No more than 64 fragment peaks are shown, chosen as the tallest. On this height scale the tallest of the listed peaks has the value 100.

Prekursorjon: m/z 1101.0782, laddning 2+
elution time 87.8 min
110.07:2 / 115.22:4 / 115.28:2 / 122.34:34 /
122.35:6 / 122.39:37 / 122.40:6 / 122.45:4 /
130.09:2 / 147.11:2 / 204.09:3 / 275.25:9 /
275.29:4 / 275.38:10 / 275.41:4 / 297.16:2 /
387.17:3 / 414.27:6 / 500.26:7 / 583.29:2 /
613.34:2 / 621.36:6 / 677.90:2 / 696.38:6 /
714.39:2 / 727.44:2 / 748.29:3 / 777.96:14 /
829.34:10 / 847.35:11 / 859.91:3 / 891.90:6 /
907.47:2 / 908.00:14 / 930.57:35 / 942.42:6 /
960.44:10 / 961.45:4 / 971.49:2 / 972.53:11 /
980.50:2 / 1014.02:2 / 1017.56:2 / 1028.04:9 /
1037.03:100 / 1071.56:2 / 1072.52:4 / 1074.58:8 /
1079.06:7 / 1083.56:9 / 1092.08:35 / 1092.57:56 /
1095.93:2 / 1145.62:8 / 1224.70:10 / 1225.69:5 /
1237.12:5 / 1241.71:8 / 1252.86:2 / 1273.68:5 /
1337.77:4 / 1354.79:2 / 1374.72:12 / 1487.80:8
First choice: GAEEMETVIPVDVMRRAGIK
Conf.: near certain, 99%
Modifications: none; Molecular formula: C93H161N27O30S2; Calculated monoisotopic mass: 2200.1344 Da; Matched intensity: 58%; Backbone bonds with an ion: 11 of 19; Source protein: Parkinson disease protein 7 homolog (Park7, Q99LX0); Protein's organism: Mus musculus; Order not shown by the fragments: G1-A2, M5-E6, P10-D12, V13-R16, A17-G18
Assignments:
mz,ion
130.09,y1-NH3
147.11,y1
621.36,y11++
677.90,y12++
727.44,y13++
748.29,b7
777.96,y14++
829.34,b8-H2O
847.35,b8
907.47,b16++
908.00,y16++
930.57,y8
942.42,b9-H2O
960.44,b9
971.49,b18++
972.53,y17++
1028.04,b19++
1037.03,y18++
1092.08,precursor-H2O++
1092.57,precursor-NH3++
1224.70,y11-NH3
1241.71,y11
1337.77,y12-NH3
1354.79,y12

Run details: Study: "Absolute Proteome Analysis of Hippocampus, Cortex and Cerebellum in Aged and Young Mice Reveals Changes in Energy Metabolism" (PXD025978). Species of origin: Mus musculus. Conditions of this sample: strain: C57BL/10J; extract: SDS lysate, MED FASP LysC and trypsin digest. Digest: trypsin. Peptides were fragmented with HCD and the spectra were recorded on Q Exactive HF.